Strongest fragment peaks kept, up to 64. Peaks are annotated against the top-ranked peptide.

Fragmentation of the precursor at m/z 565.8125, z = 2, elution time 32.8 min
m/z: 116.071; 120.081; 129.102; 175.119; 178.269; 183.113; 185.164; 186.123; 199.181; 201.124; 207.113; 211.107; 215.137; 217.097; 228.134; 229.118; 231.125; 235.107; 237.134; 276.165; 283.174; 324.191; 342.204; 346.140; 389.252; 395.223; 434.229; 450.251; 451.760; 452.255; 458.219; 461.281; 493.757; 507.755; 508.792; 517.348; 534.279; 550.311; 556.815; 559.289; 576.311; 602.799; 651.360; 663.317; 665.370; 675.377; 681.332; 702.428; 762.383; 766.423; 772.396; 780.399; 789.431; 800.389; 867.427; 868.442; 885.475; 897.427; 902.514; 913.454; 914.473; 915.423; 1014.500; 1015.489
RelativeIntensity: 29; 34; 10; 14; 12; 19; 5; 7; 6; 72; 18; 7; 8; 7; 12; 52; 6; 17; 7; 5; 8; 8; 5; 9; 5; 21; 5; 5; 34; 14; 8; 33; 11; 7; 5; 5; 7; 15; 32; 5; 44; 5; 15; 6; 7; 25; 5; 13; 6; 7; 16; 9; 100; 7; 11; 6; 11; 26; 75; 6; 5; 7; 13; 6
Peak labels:
m/z 175.119: y(1) +R
m/z 461.281: y(4) +GTK
m/z 576.311: y(5) +D
m/z 675.377: y(6) +V
m/z 789.431: y(7) +N
m/z 902.514: y(8) +I
m/z 451.760: y(8)++
m/z 229.118: b(2) +EV
m/z 342.204: b(3) +I
m/z 559.289: y(5)-NH3
m/z 772.396: y(7)-NH3
m/z 885.475: y(8)-NH3
m/z 211.107: b(2)-H2O
m/z 324.191: b(3)-H2O
m/z 201.124: a(2)
m/z 556.815: precursor-H2O++
m/z 228.134: internal IN
Best match: EVINVDGTKR - secure, 99%
Elemental formula: C47H83N15O17 | Calculated monoisotopic mass: 1129.6091 Da | Error: +1.2 ppm | Backbone bonds with an ion: 6 of 9 | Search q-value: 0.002 | From protein: Low-density lipoprotein receptor-related protein 5 (LRP5, O75197) | Protein's organism: Homo sapiens | Precursor neutral mass: 1129.610 Da | Order not fixed by the main ion series: E1-V2, G7-K9

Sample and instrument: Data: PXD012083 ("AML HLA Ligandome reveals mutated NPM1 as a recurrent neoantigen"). The sample derives from Homo sapiens. Protease digestion: not performed. Precursors were fragmented using HCD.